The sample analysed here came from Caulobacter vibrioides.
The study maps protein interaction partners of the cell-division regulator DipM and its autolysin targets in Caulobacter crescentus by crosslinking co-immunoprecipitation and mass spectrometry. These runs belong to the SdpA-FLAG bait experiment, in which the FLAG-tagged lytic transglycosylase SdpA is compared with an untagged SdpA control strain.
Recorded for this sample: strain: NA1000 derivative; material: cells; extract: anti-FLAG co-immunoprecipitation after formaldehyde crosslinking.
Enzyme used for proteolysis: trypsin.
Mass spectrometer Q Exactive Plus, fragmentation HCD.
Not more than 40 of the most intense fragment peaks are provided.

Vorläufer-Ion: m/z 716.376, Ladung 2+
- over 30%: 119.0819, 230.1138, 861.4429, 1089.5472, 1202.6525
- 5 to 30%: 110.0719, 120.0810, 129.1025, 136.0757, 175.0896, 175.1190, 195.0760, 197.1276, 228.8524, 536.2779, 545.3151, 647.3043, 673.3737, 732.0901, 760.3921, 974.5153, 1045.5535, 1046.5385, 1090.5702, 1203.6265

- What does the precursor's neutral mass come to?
  It is 1430.737 Da, since (m/z − 1.00728) × 2 gives that value.

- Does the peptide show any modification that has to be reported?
  Negative.

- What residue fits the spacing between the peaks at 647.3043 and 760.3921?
  The match is leucine or isoleucine (L/I): gap 113.0878, residue mass 113.0841.

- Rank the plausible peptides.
  TQIDLTLSENAAR
Probability correct: 0.99

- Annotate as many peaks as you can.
  175.1190 y1; 230.1138 b2; 536.2779 y10-H2O++; 647.3043 y6; 760.3921 y7; 861.4429 y8; 974.5153 y9; 1089.5472 y10; 1202.6525 y11

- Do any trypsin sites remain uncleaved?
  Zero.